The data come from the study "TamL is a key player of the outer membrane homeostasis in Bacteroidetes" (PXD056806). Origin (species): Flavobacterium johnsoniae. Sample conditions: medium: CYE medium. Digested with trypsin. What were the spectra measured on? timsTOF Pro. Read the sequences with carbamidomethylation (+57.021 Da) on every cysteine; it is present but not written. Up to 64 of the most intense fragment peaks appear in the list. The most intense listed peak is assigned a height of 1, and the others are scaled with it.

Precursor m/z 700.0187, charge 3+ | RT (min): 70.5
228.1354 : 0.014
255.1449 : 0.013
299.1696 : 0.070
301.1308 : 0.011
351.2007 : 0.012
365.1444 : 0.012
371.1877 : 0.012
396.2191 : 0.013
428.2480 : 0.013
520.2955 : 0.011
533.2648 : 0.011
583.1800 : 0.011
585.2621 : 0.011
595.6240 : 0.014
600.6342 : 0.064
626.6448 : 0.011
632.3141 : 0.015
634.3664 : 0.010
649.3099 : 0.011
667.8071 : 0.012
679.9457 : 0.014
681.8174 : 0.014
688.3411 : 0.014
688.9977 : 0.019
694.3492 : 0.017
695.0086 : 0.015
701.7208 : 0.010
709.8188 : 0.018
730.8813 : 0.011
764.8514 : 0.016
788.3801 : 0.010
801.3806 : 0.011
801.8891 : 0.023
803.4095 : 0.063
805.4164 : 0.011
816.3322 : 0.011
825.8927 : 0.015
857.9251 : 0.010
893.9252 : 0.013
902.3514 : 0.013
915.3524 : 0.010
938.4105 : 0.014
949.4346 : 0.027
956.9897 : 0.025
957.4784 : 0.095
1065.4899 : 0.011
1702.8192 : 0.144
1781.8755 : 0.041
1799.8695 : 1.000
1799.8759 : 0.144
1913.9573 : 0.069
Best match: ANLPTALHTNFDWNIDQK
P(correct): 90%
Other contenders: n/a
Modified residues: none | Elemental formula: C94H140N26O29 | Calculated monoisotopic mass: 2097.0280 Da | Precursor error: +3.0 ppm | Protein: DUF5723 domain-containing protein (SAMN05444388_10549, A0A1M5NL36) | Protein positions: 330-347 | Observed mass: 2097.034 Da | Residues whose order the peaks leave open: A1-N2, A6-N10, F11-D12, W13-K18
Fragment ions:
y6	803.4095
y8 +FD	1065.4899
y13 2+	801.3806
y14 +T	1702.8192
y15 +P	1799.8695
y16 2+ +L	956.9897
b3 +ANL	299.1696
b4 +P	396.2191
y15-H2O	1781.8755
p-NH3 3+	694.3492
int(NL)	228.1354
int(WN)	301.1308